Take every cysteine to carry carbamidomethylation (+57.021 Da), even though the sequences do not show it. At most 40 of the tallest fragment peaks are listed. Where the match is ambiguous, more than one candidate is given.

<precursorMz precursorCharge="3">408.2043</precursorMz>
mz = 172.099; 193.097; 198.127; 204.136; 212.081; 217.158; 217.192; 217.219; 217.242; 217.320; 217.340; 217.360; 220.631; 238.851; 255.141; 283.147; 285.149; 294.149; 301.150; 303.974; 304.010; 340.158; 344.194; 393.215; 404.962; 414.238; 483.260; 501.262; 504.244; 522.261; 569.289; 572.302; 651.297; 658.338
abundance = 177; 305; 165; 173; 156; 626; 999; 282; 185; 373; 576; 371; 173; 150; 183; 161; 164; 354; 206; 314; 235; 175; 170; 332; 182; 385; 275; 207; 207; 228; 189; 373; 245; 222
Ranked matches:
#1 KGDLSAEEVM[Oxidation]K (0.99)
Error: -0.0 ppm; Explained intensity: 32%; Cleavages seen: 7 of 10; Stretches of unproven order: K1-D3, M10-K11
Marked peaks:
y2 294.149
y3 393.215
y4 522.261
y5 651.297
b3 301.150
b4 414.238
b5 501.262
b6 572.302
y4-H2O 504.244
y6-CH4SO 658.338
b5-H2O 483.260

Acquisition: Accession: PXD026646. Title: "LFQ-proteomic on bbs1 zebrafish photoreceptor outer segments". The sample was sourced from Danio rerio. Digestion: trypsin. Instrument: Q Exactive HF; fragmentation: HCD.